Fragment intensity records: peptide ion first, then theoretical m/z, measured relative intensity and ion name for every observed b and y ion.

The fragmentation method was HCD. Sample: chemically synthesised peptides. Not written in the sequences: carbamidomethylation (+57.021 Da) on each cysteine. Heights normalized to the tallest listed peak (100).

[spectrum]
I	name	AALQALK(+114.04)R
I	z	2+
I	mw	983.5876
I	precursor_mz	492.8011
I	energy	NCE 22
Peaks
m/z 143.081 (11) (b2) | m/z 175.119 (12) (y1) | m/z 256.166 (28) (b3) | m/z 365.222 (19) (y5^2) | m/z 384.224 (26) (b4) | m/z 417.257 (33) (y2) | m/z 421.764 (100) (y6^2) | m/z 455.261 (18) (b5) | m/z 457.283 (15) (y7^2) | m/z 530.341 (52) (y3)
m/z 568.345 (8) (b6) | m/z 601.378 (99) (y4) | m/z 729.437 (61) (y5) | m/z 810.483 (7) (b7) | m/z 842.521 (14) (y6)

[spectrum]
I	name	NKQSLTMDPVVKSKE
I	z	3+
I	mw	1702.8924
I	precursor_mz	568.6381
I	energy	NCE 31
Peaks
m/z 148.060 (41) (y1) | m/z 243.145 (17) (b2) | m/z 276.155 (3) (y2) | m/z 336.687 (5) (b6^2) | m/z 363.187 (12) (y3) | m/z 371.204 (10) (b3) | m/z 393.740 (100) (y7^2) | m/z 451.253 (14) (y8^2) | m/z 458.236 (7) (b4) | m/z 459.721 (7) (b8^2)
m/z 491.282 (15) (y4) | m/z 508.247 (5) (b9^2) | m/z 516.773 (3) (y9^2) | m/z 567.297 (7) (y10^2) | m/z 571.320 (14) (b5) | m/z 590.351 (32) (y5) | m/z 623.839 (3) (y11^2) | m/z 667.355 (8) (y12^2) | m/z 672.367 (14) (b6) | m/z 689.419 (8) (y6)
m/z 714.879 (5) (b13^2) | m/z 731.385 (10) (y13^2) | m/z 778.927 (7) (b14^2) | m/z 786.472 (51) (y7) | m/z 803.408 (3) (b7) | m/z 901.499 (12) (y8) | m/z 918.435 (24) (b8) | m/z 1133.587 (3) (y10)

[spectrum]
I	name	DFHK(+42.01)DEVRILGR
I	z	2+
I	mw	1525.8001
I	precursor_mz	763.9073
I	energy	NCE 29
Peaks
m/z 175.119 (9) (y1) | m/z 232.140 (2) (y2) | m/z 400.162 (7) (b3) | m/z 421.764 (5) (y7^2) | m/z 458.309 (3) (y4) | m/z 564.330 (3) (y9^2) | m/z 570.267 (3) (b4) | m/z 591.799 (3) (b9^2) | m/z 632.860 (9) (y10^2) | m/z 648.341 (3) (b10^2)
m/z 685.294 (9) (b5) | m/z 706.394 (100) (y11^2) | m/z 713.478 (6) (y6) | m/z 814.337 (6) (b6) | m/z 842.521 (10) (y7) | m/z 1352.696 (3) (b11)

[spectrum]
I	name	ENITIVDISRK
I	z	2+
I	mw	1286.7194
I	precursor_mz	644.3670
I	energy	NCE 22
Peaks
m/z 147.113 (6) (y1) | m/z 244.093 (48) (b2) | m/z 357.177 (37) (b3) | m/z 390.246 (14) (y3) | m/z 458.225 (29) (b4) | m/z 466.282 (6) (y8^2) | m/z 503.330 (41) (y4) | m/z 522.824 (34) (y9^2) | m/z 571.309 (23) (b5) | m/z 579.846 (24) (y10^2)
m/z 618.357 (49) (y5) | m/z 670.377 (7) (b6) | m/z 717.425 (100) (y6) | m/z 785.404 (19) (b7) | m/z 830.509 (49) (y7) | m/z 931.557 (100) (y8) | m/z 1044.641 (15) (y9) | m/z 1141.621 (6) (b10)

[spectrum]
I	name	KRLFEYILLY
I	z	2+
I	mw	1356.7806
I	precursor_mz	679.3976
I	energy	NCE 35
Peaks
m/z 182.081 (31) (y1) | m/z 285.203 (3) (b2) | m/z 295.165 (38) (y2) | m/z 398.287 (4) (b3) | m/z 408.249 (1) (y3) | m/z 419.235 (17) (b6^2) | m/z 475.777 (53) (b7^2) | m/z 532.319 (18) (b8^2) | m/z 545.356 (6) (b4) | m/z 588.861 (3) (b9^2)
m/z 674.398 (22) (b5) | m/z 837.462 (40) (b6) | m/z 950.546 (100) (b7) | m/z 960.508 (1) (y7) | m/z 1063.630 (84) (b8) | m/z 1176.714 (10) (b9)

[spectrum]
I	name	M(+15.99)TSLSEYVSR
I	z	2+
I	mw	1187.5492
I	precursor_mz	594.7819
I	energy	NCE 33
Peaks
m/z 175.119 (9) (y1) | m/z 249.090 (42) (b2) | m/z 262.151 (42) (y2) | m/z 336.122 (6) (b3) | m/z 361.219 (11) (y3) | m/z 524.283 (30) (y4) | m/z 653.325 (23) (y5) | m/z 740.357 (100) (y6) | m/z 853.441 (46) (y7) | m/z 940.473 (82) (y8)
m/z 1041.521 (16) (y9)

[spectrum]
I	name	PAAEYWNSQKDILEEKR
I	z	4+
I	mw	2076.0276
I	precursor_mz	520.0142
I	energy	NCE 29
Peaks
m/z 169.097 (60) (b2) | m/z 175.119 (24) (y1) | m/z 216.632 (12) (y3^2) | m/z 240.134 (32) (b3) | m/z 281.153 (4) (y4^2) | m/z 303.214 (36) (y2) | m/z 337.695 (24) (y5^2) | m/z 369.177 (48) (b4) | m/z 394.237 (28) (y6^2) | m/z 415.898 (12) (y10^3)
m/z 432.257 (44) (y3) | m/z 451.751 (12) (y7^2) | m/z 453.912 (8) (y11^3) | m/z 515.939 (8) (y12^3) | m/z 532.240 (64) (b5) | m/z 561.299 (100) (y4) | m/z 570.293 (28) (y13^3) | m/z 579.828 (12) (y9^2) | m/z 613.307 (12) (y14^3) | m/z 623.344 (76) (y10^2)
m/z 636.987 (44) (y15^3) | m/z 645.791 (88) (b11^2) | m/z 660.666 (32) (y16^3) | m/z 674.383 (48) (y5) | m/z 680.365 (100) (y11^2) | m/z 702.333 (16) (b12^2) | m/z 718.320 (16) (b6) | m/z 773.405 (48) (y12^2) | m/z 787.467 (12) (y6) | m/z 832.362 (4) (b7)
m/z 854.936 (44) (y13^2) | m/z 902.494 (16) (y7) | m/z 919.458 (20) (y14^2) | m/z 954.976 (4) (y15^2) | m/z 1030.589 (8) (y8)

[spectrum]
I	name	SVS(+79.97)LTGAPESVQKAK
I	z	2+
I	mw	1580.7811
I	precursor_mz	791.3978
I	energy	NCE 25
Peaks
m/z 147.113 (4) (y1) | m/z 187.108 (4) (b2) | m/z 218.150 (6) (y2) | m/z 346.245 (5) (y3) | m/z 354.106 (5) (b3) | m/z 474.303 (8) (y4) | m/z 558.306 (4) (y11^2) | m/z 568.238 (7) (b5) | m/z 573.372 (2) (y5) | m/z 614.848 (14) (y12^2)
m/z 660.404 (7) (y6) | m/z 696.296 (5) (b7) | m/z 698.348 (32) (y13^2) | m/z 886.499 (100) (y8) | m/z 957.536 (11) (y9) | m/z 1014.558 (50) (y10) | m/z 1115.605 (38) (y11) | m/z 1228.690 (5) (y12) | m/z 1395.688 (2) (y13)

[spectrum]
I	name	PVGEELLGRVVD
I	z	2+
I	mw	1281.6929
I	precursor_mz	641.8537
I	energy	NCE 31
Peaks
m/z 197.128 (24) (b2) | m/z 233.113 (2) (y2) | m/z 254.150 (8) (b3) | m/z 383.193 (10) (b4) | m/z 476.267 (12) (b9^2) | m/z 488.283 (2) (y4) | m/z 512.235 (7) (b5) | m/z 525.801 (14) (b10^2) | m/z 545.304 (22) (y5) | m/z 575.335 (7) (b11^2)
m/z 625.319 (6) (b6) | m/z 658.388 (23) (y6) | m/z 738.403 (3) (b7) | m/z 771.472 (18) (y7) | m/z 900.515 (20) (y8) | m/z 951.526 (2) (b9) | m/z 1029.557 (8) (y9) | m/z 1050.594 (3) (b10) | m/z 1086.579 (100) (y10) | m/z 1185.647 (22) (y11)

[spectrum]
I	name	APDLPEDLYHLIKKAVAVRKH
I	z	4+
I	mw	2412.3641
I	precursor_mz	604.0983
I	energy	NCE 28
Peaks
m/z 156.077 (13) (y1) | m/z 169.097 (9) (b2) | m/z 284.124 (18) (b3) | m/z 355.227 (1) (y6^2) | m/z 390.746 (1) (y7^2) | m/z 397.208 (13) (b4) | m/z 454.793 (3) (y8^2) | m/z 467.305 (3) (y12^3) | m/z 518.841 (2) (y9^2) | m/z 539.341 (3) (y4)
m/z 545.303 (2) (b14^3) | m/z 559.354 (5) (y14^3) | m/z 575.383 (4) (y10^2) | m/z 576.272 (2) (b10^2) | m/z 597.697 (2) (y15^3) | m/z 602.005 (2) (b16^3) | m/z 610.378 (5) (y5) | m/z 631.925 (5) (y11^2) | m/z 640.711 (3) (y16^3) | m/z 673.062 (100) (y17^3)
m/z 700.454 (5) (y12^2) | m/z 709.447 (3) (y6) | m/z 710.756 (13) (y18^3) | m/z 738.330 (1) (b7) | m/z 749.099 (19) (y19^3) | m/z 753.439 (3) (b20^3) | m/z 780.484 (4) (y7) | m/z 781.450 (6) (y20^3) | m/z 781.986 (3) (y13^2) | m/z 896.041 (3) (y15^2)
m/z 960.562 (2) (y16^2) | m/z 1009.089 (6) (y17^2)

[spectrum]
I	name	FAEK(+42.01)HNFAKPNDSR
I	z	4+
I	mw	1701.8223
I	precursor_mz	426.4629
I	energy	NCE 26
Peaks
m/z 219.113 (10) (b2) | m/z 262.151 (36) (y2) | m/z 294.640 (19) (y5^2) | m/z 328.164 (2) (b5^2) | m/z 358.688 (4) (y6^2) | m/z 377.178 (1) (y3) | m/z 385.185 (4) (b6^2) | m/z 394.206 (3) (y7^2) | m/z 395.863 (6) (y10^3) | m/z 452.565 (21) (y11^3)
m/z 467.741 (7) (y8^2) | m/z 491.221 (6) (y4) | m/z 495.580 (30) (y12^3) | m/z 519.259 (100) (y13^3) | m/z 524.762 (17) (y9^2) | m/z 588.274 (51) (y5) | m/z 593.292 (22) (y10^2) | m/z 678.344 (14) (y11^2) | m/z 716.369 (4) (y6) | m/z 769.363 (8) (b6)
m/z 787.406 (3) (y7) | m/z 934.474 (2) (y8)

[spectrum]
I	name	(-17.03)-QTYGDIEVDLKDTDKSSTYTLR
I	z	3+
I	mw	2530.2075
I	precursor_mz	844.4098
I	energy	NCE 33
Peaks
m/z 175.119 (40) (y1) | m/z 213.087 (10) (b2) | m/z 288.203 (9) (y2) | m/z 376.150 (40) (b3) | m/z 389.251 (11) (y3) | m/z 433.172 (49) (b4) | m/z 478.264 (8) (y8^2) | m/z 548.199 (88) (b5) | m/z 552.314 (16) (y4) | m/z 586.301 (9) (y10^2)
m/z 643.815 (15) (y11^2) | m/z 653.362 (16) (y5) | m/z 661.283 (11) (b6) | m/z 707.862 (57) (y12^2) | m/z 740.394 (41) (y6) | m/z 764.404 (73) (y13^2) | m/z 821.918 (58) (y14^2) | m/z 827.426 (100) (y7) | m/z 871.452 (57) (y15^2) | m/z 935.973 (55) (y16^2)
m/z 955.521 (53) (y8) | m/z 992.515 (35) (y17^2) | m/z 1050.029 (13) (y18^2) | m/z 1070.548 (30) (y9) | m/z 1078.540 (24) (y19^2) | m/z 1171.595 (41) (y10) | m/z 1286.622 (68) (y11) | m/z 1414.717 (24) (y12) | m/z 1642.828 (12) (y14)

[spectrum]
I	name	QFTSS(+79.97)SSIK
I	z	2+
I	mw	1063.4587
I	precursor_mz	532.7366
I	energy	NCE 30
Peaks
m/z 147.113 (81) (y1) | m/z 260.197 (26) (y2) | m/z 276.134 (24) (b2) | m/z 395.173 (14) (y7^2) | m/z 601.259 (66) (y5) | m/z 688.291 (95) (y6) | m/z 789.339 (100) (y7) | m/z 918.360 (32) (b8) | m/z 936.407 (13) (y8)